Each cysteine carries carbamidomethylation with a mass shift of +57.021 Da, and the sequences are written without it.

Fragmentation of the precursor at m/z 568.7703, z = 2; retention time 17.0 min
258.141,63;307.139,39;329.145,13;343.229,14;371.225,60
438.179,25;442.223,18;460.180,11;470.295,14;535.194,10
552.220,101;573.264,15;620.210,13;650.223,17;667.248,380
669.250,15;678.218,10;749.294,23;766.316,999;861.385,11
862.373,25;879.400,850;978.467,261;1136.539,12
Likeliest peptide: SAVIVDNMCK
Probability: 99%
Theoretical neutral mass: 1135.5366 Da
Precursor mass error: -9.2 ppm
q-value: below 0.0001
Species: Periconia digitata
Measured neutral mass: 1135.526 Da
Residues the ladder does not order: S1-A2, C9-K10
Peak labels: 258.141 [b3+], 307.139 [y2+], 329.145 [internal-VDN], 343.229 [a4+], 371.225 [b4+], 438.179 [y3+], 442.223 [internal-IVDN], 460.180 [internal-VDNM], 470.295 [b5+], 535.194 [y4-NH3+], 552.220 [y4+], 650.223 [y5-NH3+], 667.248 [y5+], 749.294 [y6-NH3+], 766.316 [y6+], 861.385 [y7-H2O+], 862.373 [y7-NH3+], 879.400 [y7+], 978.467 [y8+], 1136.539 [precursor+]

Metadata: Taxon: Periconia digitata. Sample details: strain: Y3 (CNCM I-4278); material: mycelium. The proteins were cleaved with trypsin. For these measurements the instrument was timsTOF Pro.